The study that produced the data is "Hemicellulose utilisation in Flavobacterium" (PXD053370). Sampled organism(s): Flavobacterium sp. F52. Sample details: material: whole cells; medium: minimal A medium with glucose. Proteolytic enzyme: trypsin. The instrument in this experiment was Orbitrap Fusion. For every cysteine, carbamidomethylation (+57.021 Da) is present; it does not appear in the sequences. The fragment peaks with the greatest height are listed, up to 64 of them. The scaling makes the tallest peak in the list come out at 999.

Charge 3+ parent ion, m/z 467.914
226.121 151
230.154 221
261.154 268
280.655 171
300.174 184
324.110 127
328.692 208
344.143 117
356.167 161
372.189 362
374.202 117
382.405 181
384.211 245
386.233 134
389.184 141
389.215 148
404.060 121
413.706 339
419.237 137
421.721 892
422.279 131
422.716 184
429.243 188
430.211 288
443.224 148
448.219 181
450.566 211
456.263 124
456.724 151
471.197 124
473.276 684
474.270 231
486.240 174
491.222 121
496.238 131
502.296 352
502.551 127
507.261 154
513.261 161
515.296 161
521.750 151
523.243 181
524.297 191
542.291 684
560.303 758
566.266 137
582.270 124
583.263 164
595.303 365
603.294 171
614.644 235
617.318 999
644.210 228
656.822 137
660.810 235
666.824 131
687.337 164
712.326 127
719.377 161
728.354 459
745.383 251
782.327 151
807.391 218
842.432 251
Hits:
- KTSGVSPQDIQNK, probability 0.99
Intensity explained: 44%
Bonds covered: 8 of 12
Measured neutral mass: 1400.720 Da
Order not fixed by the main ion series: K1-G4, N12-K13
Marked peaks:
226.121 151 unknown
230.154 221 unknown
261.154 268 y_2
280.655 171 b_6++
300.174 184 unknown
324.110 127 unknown
328.692 208 unknown
344.143 117 unknown
356.167 161 unknown
372.189 362 y_3-NH3
374.202 117 b_4
382.405 181 unknown
384.211 245 unknown
386.233 134 unknown
389.184 141 unknown
389.215 148 y_3
404.060 121 unknown
413.706 339 unknown
419.237 137 unknown
421.721 892 y_7++
422.279 131 unknown
422.716 184 unknown
429.243 188 unknown
430.211 288 unknown
443.224 148 unknown
448.219 181 unknown
450.566 211 unknown
456.263 124 unknown
456.724 151 y_8-NH3++
471.197 124 unknown
473.276 684 b_5
474.270 231 unknown
486.240 174 unknown
491.222 121 unknown
496.238 131 unknown
502.296 352 y_4
502.551 127 unknown
507.261 154 b_10++
513.261 161 unknown
515.296 161 unknown
521.750 151 unknown
523.243 181 unknown
524.297 191 unknown
542.291 684 b_6-H2O
560.303 758 b_6
566.266 137 unknown
582.270 124 unknown
583.263 164 unknown
595.303 365 unknown
603.294 171 unknown
614.644 235 unknown
617.318 999 y_5
644.210 228 unknown
656.822 137 unknown
660.810 235 unknown
666.824 131 unknown
687.337 164 unknown
712.326 127 unknown
719.377 161 unknown
728.354 459 y_6-NH3
745.383 251 y_6
782.327 151 unknown
807.391 218 unknown
842.432 251 y_7